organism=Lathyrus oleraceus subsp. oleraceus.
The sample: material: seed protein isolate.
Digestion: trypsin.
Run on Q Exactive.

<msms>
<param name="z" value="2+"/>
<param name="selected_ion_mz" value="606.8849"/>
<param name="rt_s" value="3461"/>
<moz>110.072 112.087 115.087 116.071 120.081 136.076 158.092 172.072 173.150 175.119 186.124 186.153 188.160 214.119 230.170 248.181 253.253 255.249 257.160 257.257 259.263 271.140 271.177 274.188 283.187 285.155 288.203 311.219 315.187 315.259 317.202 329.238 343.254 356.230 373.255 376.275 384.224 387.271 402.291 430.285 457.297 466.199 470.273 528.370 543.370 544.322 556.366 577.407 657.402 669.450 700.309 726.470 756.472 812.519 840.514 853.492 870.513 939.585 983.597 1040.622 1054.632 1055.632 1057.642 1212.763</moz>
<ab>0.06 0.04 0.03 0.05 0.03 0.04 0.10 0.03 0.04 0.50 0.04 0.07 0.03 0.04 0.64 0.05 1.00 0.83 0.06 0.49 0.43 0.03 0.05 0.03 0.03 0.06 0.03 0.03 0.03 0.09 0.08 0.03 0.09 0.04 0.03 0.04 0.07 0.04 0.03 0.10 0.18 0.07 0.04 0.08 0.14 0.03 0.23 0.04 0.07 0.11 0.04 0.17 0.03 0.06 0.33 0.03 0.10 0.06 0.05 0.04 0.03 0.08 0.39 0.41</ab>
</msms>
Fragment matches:
mz,ion
175.119,y1 +R
274.188,y2 +V
373.255,y3 +V
544.322,y5 +GN
657.402,y6 +L
756.472,y7 +V
870.513,y8 +N
343.254,b1 +(+229.16)-L
457.297,b2 +N
556.366,b3 +V
669.450,b4 +L
726.470,b5 +G
840.514,b6 +N
939.585,b7 +V
158.092,y1-17
257.160,y2-17
356.230,y3-17
470.273,y4-17
853.492,y8-17
315.259,a1
528.370,a3
812.519,a6
1212.763,parent
271.140,internal GNV
285.155,internal LGN
384.224,internal NVLG
112.087,R-17 immonium
230.170,cleaved tag
Candidate: (+229.16)-LNVLGNVVR
Reliability: 99%
Modifications: a TMT 6/10/11-plex tag on the N-terminus; Chemical formula: C51[13C]4H98N15[15N]O14; Calculated monoisotopic mass: 1211.7553 Da; Precursor error: -0.0 ppm; Explained intensity: 44%; Backbone bonds with an ion: 8 of 8; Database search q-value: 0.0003; Measured neutral mass: 1211.755 Da